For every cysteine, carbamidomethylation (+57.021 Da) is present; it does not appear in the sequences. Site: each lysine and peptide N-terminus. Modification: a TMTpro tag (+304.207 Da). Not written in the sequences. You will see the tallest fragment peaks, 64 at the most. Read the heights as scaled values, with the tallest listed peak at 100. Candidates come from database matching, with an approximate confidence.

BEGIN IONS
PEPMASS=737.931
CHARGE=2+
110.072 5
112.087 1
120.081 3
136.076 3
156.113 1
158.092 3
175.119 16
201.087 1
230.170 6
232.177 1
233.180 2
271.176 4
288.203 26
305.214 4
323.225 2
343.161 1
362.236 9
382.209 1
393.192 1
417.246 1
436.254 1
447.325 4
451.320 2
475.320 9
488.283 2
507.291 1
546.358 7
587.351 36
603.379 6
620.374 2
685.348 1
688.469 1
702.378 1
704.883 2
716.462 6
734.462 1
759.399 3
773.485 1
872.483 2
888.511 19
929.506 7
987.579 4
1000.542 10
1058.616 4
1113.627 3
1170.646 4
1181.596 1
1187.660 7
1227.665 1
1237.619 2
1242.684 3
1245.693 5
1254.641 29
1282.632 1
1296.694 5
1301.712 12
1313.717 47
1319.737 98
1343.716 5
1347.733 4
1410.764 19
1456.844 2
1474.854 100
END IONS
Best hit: GIAGLGDVAEIR (secure, 99%)
Elemental formula: C58[13C]7H112N16[15N]2O20 | Bonds covered: 11 of 11 | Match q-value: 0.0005 | Species: Python bivittatus
Peak identities: 112.087 R-NH3 immonium | 158.092 y1-NH3+ | 175.119 y1+ | 271.176 y2-NH3+ | 288.203 y2+ | 305.214 cleaved tag | 343.161 int. GLGD | 362.236 b1+ | 417.246 y3+ | 447.325 a2+ | 475.320 b2+ | 488.283 y4+ | 546.358 b3+ | 587.351 y5+ | 603.379 b4+ | 685.348 y6-NH3+ | 688.469 a5+ | 702.378 y6+ | 716.462 b5+ | 759.399 y7+ | 773.485 b6+ | 872.483 y8+ | 888.511 b7+ | 929.506 y9+ | 987.579 b8+ | 1000.542 y10+ | 1058.616 b9+ | 1113.627 y11+ | 1187.660 b10+ | 1474.854 precursor+

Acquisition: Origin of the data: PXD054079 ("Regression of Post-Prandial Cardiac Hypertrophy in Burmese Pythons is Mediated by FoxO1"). Sample species: Python bivittatus. Recorded for this sample: material: heart ventricle tissue; mixed: pooled feeding timepoints (TMT multiplex). Proteins were cut into peptides with trypsin. MS/MS acquired on Q Exactive HF-X. Charge deconvolution was applied to those fragments whose charge was readable.